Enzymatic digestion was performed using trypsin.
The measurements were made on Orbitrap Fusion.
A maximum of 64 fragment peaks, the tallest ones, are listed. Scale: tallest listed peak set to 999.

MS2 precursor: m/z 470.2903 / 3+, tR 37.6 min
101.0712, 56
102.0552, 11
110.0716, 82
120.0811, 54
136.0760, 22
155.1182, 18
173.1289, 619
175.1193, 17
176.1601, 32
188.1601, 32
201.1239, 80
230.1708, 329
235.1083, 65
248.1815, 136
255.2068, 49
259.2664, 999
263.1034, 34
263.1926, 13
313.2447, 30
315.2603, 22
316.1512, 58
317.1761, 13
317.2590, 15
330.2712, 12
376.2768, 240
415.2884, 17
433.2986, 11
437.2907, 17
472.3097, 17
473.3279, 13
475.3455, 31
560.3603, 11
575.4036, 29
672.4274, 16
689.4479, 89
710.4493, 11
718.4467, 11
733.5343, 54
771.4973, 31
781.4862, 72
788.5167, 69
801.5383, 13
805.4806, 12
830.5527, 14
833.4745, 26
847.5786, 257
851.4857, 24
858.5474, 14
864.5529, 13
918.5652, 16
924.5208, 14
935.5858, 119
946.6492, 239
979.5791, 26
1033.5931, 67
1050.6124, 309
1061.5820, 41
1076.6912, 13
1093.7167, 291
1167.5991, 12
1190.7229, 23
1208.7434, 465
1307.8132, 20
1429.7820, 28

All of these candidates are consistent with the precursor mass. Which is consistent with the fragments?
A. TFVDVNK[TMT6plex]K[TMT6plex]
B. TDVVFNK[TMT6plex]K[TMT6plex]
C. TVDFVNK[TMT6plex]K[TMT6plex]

Option C.

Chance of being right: 99%
Ion assignments:
120.0811 → immonium F
173.1289 → a2
201.1239 → b2
230.1708 → cleaved tag
235.1083 → int. DF-CO
263.1034 → int. DF
316.1512 → b3
376.2768 → y1
472.3097 → int. NK[TMT6plex]
718.4467 → int. FVNK[TMT6plex]
733.5343 → y2
830.5527 → y3-NH3
847.5786 → y3
946.6492 → y4
1033.5931 → b7
1076.6912 → y5-NH3
1093.7167 → y5
1190.7229 → y6-H2O
1208.7434 → y6
1307.8132 → y7